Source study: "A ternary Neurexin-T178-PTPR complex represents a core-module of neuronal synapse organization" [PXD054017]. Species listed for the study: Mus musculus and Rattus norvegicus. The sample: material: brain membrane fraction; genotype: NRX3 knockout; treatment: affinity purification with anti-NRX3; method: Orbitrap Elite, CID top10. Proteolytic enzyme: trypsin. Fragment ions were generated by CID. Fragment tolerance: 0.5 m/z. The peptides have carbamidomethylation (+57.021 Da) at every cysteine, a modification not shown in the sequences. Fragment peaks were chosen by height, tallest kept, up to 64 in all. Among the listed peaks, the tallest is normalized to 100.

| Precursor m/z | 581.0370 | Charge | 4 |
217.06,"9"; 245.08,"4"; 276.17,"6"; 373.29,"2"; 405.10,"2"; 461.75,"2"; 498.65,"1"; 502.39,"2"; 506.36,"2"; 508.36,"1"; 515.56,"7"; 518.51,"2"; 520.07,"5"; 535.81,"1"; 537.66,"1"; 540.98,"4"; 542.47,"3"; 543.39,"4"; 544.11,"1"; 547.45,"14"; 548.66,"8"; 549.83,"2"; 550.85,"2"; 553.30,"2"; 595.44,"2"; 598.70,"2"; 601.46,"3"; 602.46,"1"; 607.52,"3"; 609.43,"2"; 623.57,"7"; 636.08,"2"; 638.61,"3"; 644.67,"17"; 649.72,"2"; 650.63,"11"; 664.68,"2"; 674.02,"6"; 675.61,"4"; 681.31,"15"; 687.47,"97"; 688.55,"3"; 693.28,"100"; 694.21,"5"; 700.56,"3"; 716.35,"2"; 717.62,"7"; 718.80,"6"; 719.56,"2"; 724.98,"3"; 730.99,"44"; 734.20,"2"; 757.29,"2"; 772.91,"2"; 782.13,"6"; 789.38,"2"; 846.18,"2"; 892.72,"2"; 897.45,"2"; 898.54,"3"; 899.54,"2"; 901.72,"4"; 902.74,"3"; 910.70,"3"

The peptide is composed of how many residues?
Residue count: 19.

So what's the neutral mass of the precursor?
M = (m/z − 1.00728) × 4 = 2320.119 Da.

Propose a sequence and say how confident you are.
MIQEEKESTELRAEEIETR
Match confidence: 99%

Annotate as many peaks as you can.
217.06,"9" [a2]; 245.08,"4" [b2]; 276.17,"6" [y2]; 373.29,"2" [b3]; 405.10,"2" [?]; 461.75,"2" [?]; 498.65,"1" [?]; 502.39,"2" [?]; 506.36,"2" [?]; 508.36,"1" [?]; 515.56,"7" [?]; 518.51,"2" [?]; 520.07,"5" [?]; 535.81,"1" [?]; 537.66,"1" [?]; 540.98,"4" [?]; 542.47,"3" [?]; 543.39,"4" [?]; 544.11,"1" [?]; 547.45,"14" [?]; 548.66,"8" [?]; 549.83,"2" [?]; 550.85,"2" [?]; 553.30,"2" [?]; 595.44,"2" [?]; 598.70,"2" [?]; 601.46,"3" [?]; 602.46,"1" [?]; 607.52,"3" [?]; 609.43,"2" [?]; 623.57,"7" [y10(2+)]; 636.08,"2" [?]; 638.61,"3" [?]; 644.67,"17" [y16-H2O(3+) or y16-NH3(3+)]; 649.72,"2" [?]; 650.63,"11" [y16(3+) or b11-H2O(2+)]; 664.68,"2" [?]; 674.02,"6" [y11(2+)]; 675.61,"4" [?]; 681.31,"15" [?]; 687.47,"97" [?]; 688.55,"3" [?]; 693.28,"100" [y17(3+)]; 694.21,"5" [?]; 700.56,"3" [?]; 716.35,"2" [?]; 717.62,"7" [y12(2+)]; 718.80,"6" [?]; 719.56,"2" [?]; 724.98,"3" [?]; 730.99,"44" [y18(3+)]; 734.20,"2" [?]; 757.29,"2" [?]; 772.91,"2" [?]; 782.13,"6" [y13(2+)]; 789.38,"2" [?]; 846.18,"2" [?]; 892.72,"2" [?]; 897.45,"2" [?]; 898.54,"3" [?]; 899.54,"2" [?]; 901.72,"4" [?]; 902.74,"3" [?]; 910.70,"3" [y15(2+)]

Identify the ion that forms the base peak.
m/z 693.28 is y17(3+): the last 17 residues (QEEKESTELRAEEIETR), charge 3+.

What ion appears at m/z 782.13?
m/z 782.13 = y13(2+); the last 13 residues (ESTELRAEEIETR), charge 2+.